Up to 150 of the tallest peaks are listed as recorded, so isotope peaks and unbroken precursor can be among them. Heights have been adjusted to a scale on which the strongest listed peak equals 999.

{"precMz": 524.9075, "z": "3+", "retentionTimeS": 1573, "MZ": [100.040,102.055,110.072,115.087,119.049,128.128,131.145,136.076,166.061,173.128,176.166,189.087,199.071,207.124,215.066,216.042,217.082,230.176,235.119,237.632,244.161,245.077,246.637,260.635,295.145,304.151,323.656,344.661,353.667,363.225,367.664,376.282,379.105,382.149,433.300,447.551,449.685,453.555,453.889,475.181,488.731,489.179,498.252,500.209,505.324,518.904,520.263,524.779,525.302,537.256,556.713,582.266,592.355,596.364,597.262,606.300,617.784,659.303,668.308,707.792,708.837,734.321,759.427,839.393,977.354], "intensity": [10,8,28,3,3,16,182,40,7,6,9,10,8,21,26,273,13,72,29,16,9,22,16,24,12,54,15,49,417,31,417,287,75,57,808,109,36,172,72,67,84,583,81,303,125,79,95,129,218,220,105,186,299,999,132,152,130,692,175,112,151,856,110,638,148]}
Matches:
1. [Acetyl]-GDERPHY[Phospho]YGK[TMT6plex] | 99%
Mods: acetylation on the N-terminus, phosphorylation on Y7 and a TMT 6/10/11-plex tag on K10
Monoisotopic mass: 1571.6973 Da
Explained intensity: 64%
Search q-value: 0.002
Source protein: Choline transporter-like protein 2 (SLC44A2, Q8IWA5)
Residues: 2-11
Organism: Homo sapiens
Neutral mass: 1571.701 Da
Residues whose order the peaks leave open: E3-R4
Assignments:
100.040	b1
102.055	Imm-E
110.072	Imm-H
128.128	reporter
131.145	reporter
136.076	Imm-Y
207.124	int. PH-CO
215.066	b2
216.042	Imm-Y(ph)
217.082	int. DE-CO
235.119	int. PH
245.077	int. DE
367.664	b6++
376.282	y1
433.300	y2
453.555	y8+++
453.889	y8+++ isotope
488.731	y5++
489.179	b7++
500.209	b4
518.904	prec-H2O+++
520.263	int. ERPH
537.256	y6++
596.364	y3
597.262	b5
734.321	b6
839.393	y4
977.354	b7

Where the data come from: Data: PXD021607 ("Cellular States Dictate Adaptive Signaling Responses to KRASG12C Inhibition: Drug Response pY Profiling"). Sample species: Homo sapiens. Recorded for this sample: material: KRAS G12C lung cancer cell lines; genotype: KRAS G12C; extract: phosphotyrosine peptide enrichment (anti-pY-1000 and IMAC). Proteolysis: trypsin. Recorded on Q Exactive.